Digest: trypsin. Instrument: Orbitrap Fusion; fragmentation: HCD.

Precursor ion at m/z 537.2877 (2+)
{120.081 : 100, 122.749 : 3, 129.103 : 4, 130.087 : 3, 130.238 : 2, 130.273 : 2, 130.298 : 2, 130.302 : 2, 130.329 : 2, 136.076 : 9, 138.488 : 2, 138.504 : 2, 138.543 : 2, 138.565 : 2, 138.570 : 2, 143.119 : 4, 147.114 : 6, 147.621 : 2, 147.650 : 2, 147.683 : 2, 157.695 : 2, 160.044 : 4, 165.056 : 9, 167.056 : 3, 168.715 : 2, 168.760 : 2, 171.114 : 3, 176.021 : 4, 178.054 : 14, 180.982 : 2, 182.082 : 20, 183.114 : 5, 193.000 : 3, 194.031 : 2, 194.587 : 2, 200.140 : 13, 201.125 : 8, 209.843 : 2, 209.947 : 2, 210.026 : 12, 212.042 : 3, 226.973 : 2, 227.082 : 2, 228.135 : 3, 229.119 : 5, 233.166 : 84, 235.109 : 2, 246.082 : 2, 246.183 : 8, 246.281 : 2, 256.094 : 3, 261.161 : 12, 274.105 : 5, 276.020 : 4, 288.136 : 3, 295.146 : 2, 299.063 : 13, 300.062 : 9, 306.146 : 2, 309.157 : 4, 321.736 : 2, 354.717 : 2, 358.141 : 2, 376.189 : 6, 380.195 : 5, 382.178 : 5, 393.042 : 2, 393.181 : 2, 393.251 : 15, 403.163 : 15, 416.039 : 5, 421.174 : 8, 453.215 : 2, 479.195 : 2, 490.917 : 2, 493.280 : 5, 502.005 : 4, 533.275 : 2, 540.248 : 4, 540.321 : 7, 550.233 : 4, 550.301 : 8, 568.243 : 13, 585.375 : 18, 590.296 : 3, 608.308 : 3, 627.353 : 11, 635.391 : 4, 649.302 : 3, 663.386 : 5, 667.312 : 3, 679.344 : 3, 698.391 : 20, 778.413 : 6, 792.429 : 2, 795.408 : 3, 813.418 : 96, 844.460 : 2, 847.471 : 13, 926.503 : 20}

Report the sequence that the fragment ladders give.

Precursor neutral mass is 1072.561 Da (m/z 537.2877, charge state 2+).

y series (read from the C-terminus; start 19.018, water plus a proton):
y1 147.114: +128.096 = K
y2 246.183: +99.069 = V
y3 393.251: +147.068 = F
y4 540.321: +147.070 = F
y5 627.353: +87.032 = S
y6 698.391: +71.038 = A
y7 813.418: +115.027 = D
y8 926.503: +113.085 = L/I
End of the y ladder to MH+: 147.07 = F

b series | from N-terminus | start H+ (1.007):
b2 261.161: +260.154 = a gap that may be F + L/I (this step gives no order)
b3 376.189: +115.028 = D

Spectrum assigned to FLDASFFVK (calc. 1072.559 Da). Telling L from I takes more than these masses.

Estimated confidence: confident, 99%
Fragment annotation:
120.081 → immonium F
813.418 → y7
233.166 → a2
926.503 → y8
698.391 → y6
393.251 → y3
261.161 → b2
627.353 → y5
201.125 → int LD-28
246.183 → y2
421.174 → int DASF
540.321 → y4
147.114 → y1
376.189 → b3
229.119 → int LD
382.178 → int SFF
274.105 → int DAS
129.103 → y1-18
256.094 → int DAS-18
795.408 → y7-18
130.087 → y1-17
288.136 → int ASF-18
295.146 → int FF
453.215 → int ASFF
306.146 → int ASF
235.109 → int SF